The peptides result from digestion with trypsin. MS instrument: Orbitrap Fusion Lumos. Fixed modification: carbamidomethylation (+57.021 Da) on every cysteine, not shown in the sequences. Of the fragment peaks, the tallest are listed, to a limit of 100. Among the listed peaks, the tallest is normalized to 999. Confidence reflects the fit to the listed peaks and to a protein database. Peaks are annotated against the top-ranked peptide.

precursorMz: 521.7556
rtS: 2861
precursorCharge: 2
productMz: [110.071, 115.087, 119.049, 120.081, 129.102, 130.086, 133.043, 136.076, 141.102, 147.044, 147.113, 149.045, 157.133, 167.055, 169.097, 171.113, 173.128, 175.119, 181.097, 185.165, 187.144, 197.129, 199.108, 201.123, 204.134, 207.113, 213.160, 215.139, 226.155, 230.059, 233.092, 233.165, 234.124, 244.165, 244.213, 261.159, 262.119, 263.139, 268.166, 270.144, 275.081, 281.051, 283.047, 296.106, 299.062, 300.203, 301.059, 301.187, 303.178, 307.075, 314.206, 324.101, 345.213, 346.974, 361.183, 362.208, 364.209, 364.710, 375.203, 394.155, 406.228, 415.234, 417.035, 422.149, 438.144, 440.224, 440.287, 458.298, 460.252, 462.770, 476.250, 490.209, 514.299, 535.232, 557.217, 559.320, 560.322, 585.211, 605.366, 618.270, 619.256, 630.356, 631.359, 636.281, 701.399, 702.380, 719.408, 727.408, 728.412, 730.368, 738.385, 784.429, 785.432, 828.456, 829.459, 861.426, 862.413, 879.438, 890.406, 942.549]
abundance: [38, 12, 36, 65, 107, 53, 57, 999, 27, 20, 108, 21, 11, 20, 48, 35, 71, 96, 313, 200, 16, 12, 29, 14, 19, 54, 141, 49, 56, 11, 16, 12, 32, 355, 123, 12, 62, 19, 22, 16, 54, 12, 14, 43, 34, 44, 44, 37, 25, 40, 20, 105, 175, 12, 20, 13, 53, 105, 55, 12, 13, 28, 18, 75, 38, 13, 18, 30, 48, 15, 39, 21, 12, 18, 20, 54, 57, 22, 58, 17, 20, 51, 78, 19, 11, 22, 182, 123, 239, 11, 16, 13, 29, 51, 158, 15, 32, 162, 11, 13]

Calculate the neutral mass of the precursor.
1041.497 Da, the result of (m/z minus 1.00728) times 2.

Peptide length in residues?
Number of residues: 8.

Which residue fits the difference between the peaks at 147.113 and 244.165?
Between the peaks lies a gap of 97.052, matching proline (P), for which the residue mass is 97.053.

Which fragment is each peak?
y_1+ +K 147.113
y_2+ +P 244.165
y_3+ +T 345.213
y_4+ +I 458.298
y_5+ +F 605.366
y_6+ +N 719.408
y_7+ +C 879.438
y_7++ 440.224
b_2+ +YC 324.101
b_3+ +N 438.144
b_4+ +F 585.211
y_1-H2O+ 129.102
y_1-NH3+ 130.086
y_2-H2O+ 226.155
y_4-H2O+ 440.287
y_6-H2O+ 701.399
y_6-NH3+ 702.380
y_7-H2O+ 861.426
y_7-NH3+ 862.413
a_2+ 296.106
a_4+ 557.217
int. TP-CO 171.113
int. TP-H2O 181.097
int. IT-CO 187.144
int. IT-H2O 197.129
int. TP 199.108
int. IT 215.139
int. FI-CO 233.165
int. NF-CO 234.124
int. FI 261.159
int. NF 262.119
int. CN 275.081
int. FIT 362.208
int. NFI 375.203
int. CNF 422.149
int. NFIT 476.250
int. CNFI 535.232
immonium F 120.081
immonium C(cam) 133.043
immonium Y 136.076

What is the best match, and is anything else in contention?
#1 YCNFITPK, 99%
Likely interfering peptide: VITPAVVADR [z=2] - y_1+ 175.119, b_2+ 213.160, b_3+ 314.206, y_3+ 361.183, y_4+ 460.252, y_5+ 559.320, y_6+ 630.356, y_7+ 727.408, y_8+ 828.456